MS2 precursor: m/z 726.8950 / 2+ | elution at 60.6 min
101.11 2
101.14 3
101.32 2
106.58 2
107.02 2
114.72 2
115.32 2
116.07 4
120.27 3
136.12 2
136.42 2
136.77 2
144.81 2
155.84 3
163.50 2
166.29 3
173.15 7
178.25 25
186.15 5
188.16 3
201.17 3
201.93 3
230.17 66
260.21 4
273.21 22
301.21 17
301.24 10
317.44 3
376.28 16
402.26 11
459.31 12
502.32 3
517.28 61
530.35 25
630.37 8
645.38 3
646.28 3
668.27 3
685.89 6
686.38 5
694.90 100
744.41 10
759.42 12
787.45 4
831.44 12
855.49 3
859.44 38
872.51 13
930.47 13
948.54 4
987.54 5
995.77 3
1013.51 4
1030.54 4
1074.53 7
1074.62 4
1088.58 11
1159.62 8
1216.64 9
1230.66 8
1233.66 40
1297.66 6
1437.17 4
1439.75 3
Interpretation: (tmt)-ATDINDAM(ox)K(tmt)
Certainty: 0.99
Modifications: a TMT 6/10/11-plex tag on the N-terminus, oxidation on M8 and a TMT 6/10/11-plex tag on K9
Error: +4.0 ppm
Share of listed intensity explained: 66%
Bonds covered: 8 of 8
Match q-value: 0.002
Protein match: Malate dehydrogenase (Oxaloacetate-decarboxylating) (NADP(+)) (Dhaf_3085, B8G047)
Location: 340-348
Observed mass: 1451.775 Da
Fragment annotation:
101.11 2 unknown
101.14 3 unknown
101.32 2 unknown
106.58 2 unknown
107.02 2 unknown
114.72 2 unknown
115.32 2 unknown
116.07 4 unknown
120.27 3 unknown
136.12 2 unknown
136.42 2 unknown
136.77 2 unknown
144.81 2 unknown
155.84 3 unknown
163.50 2 unknown
166.29 3 unknown
173.15 7 unknown
178.25 25 unknown
186.15 5 unknown
188.16 3 unknown
201.17 3 unknown
201.93 3 unknown
230.17 66 tag ion
260.21 4 unknown
273.21 22 a1
301.21 17 b1
301.24 10 unknown
317.44 3 unknown
376.28 16 y1
402.26 11 b2
459.31 12 y2-CH4SO
502.32 3 unknown
517.28 61 b3
530.35 25 y3-CH4SO
630.37 8 b4
645.38 3 y4-CH4SO
646.28 3 unknown
668.27 3 unknown
685.89 6 unknown
686.38 5 unknown
694.90 100 p-CH4SO(2+)
744.41 10 b5
759.42 12 y5-CH4SO
787.45 4 unknown
831.44 12 a6
855.49 3 unknown
859.44 38 b6
872.51 13 y6-CH4SO
930.47 13 b7
948.54 4 unknown
987.54 5 y7-CH4SO
995.77 3 unknown
1013.51 4 b8-CH4SO
1030.54 4 unknown
1074.53 7 unknown
1074.62 4 unknown
1088.58 11 y8-CH4SO
1159.62 8 unknown
1216.64 9 unknown
1230.66 8 unknown
1233.66 40 unknown
1297.66 6 unknown
1437.17 4 unknown
1439.75 3 unknown

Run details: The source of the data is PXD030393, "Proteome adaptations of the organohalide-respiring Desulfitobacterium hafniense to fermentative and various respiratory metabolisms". The biological material was derived from Desulfitobacterium hafniense DCB-2. Recorded for this sample: strain: DCB-2; material: cells; extract: OFF-Gel peptide fraction; fraction: 02. Proteins were digested with trypsin. The mass spectrometer used was Orbitrap Fusion Lumos, with HCD as the fragmentation method.